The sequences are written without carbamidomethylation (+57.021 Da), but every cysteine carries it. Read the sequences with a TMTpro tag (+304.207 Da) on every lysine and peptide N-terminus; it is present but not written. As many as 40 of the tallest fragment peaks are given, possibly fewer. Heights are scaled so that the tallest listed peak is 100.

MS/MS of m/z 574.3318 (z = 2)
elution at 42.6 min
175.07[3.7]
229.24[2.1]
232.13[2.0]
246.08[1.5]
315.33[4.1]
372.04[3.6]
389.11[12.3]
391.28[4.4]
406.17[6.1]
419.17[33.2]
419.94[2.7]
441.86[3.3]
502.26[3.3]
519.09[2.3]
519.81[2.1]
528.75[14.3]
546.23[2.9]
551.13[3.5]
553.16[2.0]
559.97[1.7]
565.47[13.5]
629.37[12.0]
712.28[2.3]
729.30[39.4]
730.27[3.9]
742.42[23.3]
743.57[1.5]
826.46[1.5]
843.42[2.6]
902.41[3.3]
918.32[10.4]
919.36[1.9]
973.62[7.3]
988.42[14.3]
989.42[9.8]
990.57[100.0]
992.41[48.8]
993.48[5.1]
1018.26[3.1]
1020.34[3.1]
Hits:
1) NPLICAR 0.98
Formula: C43[13C]7H87N13[15N]2O13S; Precursor mass error: -1.2 ppm; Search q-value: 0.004; Residues the ladder does not order: P2-L3
Matched peaks: 729.30 (y6), 419.17 (b1), 742.42 (b4), 565.47 (p-H2O²⁺), 389.11 (y3-NH3), 629.37 (b3), 973.62 (b6), 406.17 (y3), 391.28 (a1), 730.27 (y6 isotope), 175.07 (y1), 502.26 (y4-NH3), 902.41 (b5), 519.09 (y4), 712.28 (y6-NH3), 743.57 (b4 isotope), 246.08 (y2)

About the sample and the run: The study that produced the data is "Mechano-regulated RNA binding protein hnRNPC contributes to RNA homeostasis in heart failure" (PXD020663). The analysed material came from Homo sapiens. Proteins were cut into peptides with trypsin. Which instrument and fragmentation? Orbitrap Fusion Lumos and CID. Expect fragment mass errors of up to 0.5 m/z.